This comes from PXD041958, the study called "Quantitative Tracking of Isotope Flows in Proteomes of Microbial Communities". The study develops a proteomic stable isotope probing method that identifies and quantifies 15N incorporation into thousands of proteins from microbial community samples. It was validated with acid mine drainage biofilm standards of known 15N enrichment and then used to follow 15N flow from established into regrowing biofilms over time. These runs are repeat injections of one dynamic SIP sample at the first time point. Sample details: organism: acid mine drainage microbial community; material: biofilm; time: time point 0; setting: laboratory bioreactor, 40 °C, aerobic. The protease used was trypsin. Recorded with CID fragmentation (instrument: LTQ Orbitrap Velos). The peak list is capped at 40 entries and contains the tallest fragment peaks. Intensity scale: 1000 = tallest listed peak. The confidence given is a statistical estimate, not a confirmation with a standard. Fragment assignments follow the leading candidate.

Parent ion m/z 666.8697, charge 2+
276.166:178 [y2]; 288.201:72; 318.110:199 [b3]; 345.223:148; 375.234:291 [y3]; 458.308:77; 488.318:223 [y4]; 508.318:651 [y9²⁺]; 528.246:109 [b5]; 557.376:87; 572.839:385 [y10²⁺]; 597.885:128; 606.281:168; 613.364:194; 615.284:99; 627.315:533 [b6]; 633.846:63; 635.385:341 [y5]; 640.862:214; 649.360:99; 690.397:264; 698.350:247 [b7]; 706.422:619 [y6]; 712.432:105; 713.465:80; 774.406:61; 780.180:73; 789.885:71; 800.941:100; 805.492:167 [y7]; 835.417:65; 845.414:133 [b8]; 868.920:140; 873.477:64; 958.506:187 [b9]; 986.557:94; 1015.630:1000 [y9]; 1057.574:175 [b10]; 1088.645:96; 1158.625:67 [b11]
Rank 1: GMEPLVAFLVTR [0.99]
Elemental formula: C61H101N15O16S
Theoretical neutral mass: 1331.7271 Da
Error: -1.7 ppm
Intensity explained: 68%
Backbone bonds with an ion: 9 of 11
Neutral mass: 1331.725 Da
Order not shown by the fragments: G1-M2, P4-L5